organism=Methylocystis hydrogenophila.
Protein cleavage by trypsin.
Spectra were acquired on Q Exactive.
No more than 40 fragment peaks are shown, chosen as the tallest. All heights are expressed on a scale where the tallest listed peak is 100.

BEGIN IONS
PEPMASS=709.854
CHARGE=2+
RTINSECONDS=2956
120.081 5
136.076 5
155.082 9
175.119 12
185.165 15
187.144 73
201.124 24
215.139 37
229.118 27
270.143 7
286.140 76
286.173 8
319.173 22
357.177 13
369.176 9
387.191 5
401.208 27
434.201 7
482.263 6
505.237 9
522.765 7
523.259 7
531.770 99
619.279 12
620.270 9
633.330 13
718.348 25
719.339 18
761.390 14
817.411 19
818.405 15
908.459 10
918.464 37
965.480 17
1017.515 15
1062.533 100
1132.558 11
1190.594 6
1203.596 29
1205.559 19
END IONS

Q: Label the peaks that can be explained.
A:
120.081  immonium F
155.082  int(PG)
175.119  y1
201.124  a2
229.118  b2
286.140  b3
357.177  b4
434.201  int(GFQT)
522.765  y10-18(2+)
523.259  y10-17(2+)
531.770  y10(2+)
633.330  y6
761.390  y7
908.459  y8
965.480  y9
1062.533  y10
1190.594  y12

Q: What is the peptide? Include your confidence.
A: DLGAPGFQTNTAAR
Probability correct: 99%

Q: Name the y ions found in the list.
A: y1, y6, y7, y8, y9, y10 and y12.

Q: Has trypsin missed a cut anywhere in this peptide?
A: No, none.

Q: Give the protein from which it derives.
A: DUF4864 domain-containing protein (EHO51_11035, A0A3G8M5F6, Methylocystis rosea), residues 78 to 91.

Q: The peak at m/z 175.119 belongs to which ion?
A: m/z 175.119 represents y1, namely the last residue (R), charge 1+.